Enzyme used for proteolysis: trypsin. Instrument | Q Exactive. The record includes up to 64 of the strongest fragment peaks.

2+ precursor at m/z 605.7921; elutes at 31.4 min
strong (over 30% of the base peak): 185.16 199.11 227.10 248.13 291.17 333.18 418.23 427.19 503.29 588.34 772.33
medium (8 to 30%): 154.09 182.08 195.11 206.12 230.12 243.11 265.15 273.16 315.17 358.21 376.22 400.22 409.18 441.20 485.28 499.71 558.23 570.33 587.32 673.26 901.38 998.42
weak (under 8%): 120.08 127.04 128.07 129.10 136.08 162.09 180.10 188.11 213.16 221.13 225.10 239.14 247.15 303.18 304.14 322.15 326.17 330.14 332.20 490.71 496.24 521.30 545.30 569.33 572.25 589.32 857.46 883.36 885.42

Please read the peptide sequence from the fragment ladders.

At charge 2+, a precursor m/z of 605.7921 gives a neutral mass of 1209.570 Da.

y series read C-terminus first; origin at water plus a proton (19.018):
y2 243.11: +224.09 = a gap (could be H + S, in either order)
y3 330.14: +87.03 = S
y4 427.19: +97.05 = P
y5 558.23: +131.04 = M
y6 673.26: +115.03 = D
y7 772.33: +99.07 = V
y8 901.38: +129.05 = E
y9 998.42: +97.04 = P
From the final y ion to the whole peptide (MH+): 212.16 = a gap (could be L/I + V, in either order)

Partial sequence: <212.16>PEVDMPS<224.09>.

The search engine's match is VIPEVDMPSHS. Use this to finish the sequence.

212.16 = VI (calculated 212.152)
224.09 = HS (calculated 224.091)
Its calculated mass is 1209.570 Da, and the precursor gives 1209.570.

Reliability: 0.99
Fragment assignments:
- 185.16: a2
- 213.16: b2
- 225.10: y2-H2O
- 243.11: y2
- 304.14: internal PSH-H2O
- 322.15: internal PSH
- 326.17: internal PEV
- 330.14: y3
- 409.18: y4-H2O
- 427.19: y4
- 441.20: internal PEVD
- 490.71: y9-H2O²⁺
- 499.71: y9²⁺
- 558.23: y5
- 673.26: y6
- 772.33: y7
- 883.36: y8-H2O
- 901.38: y8
- 998.42: y9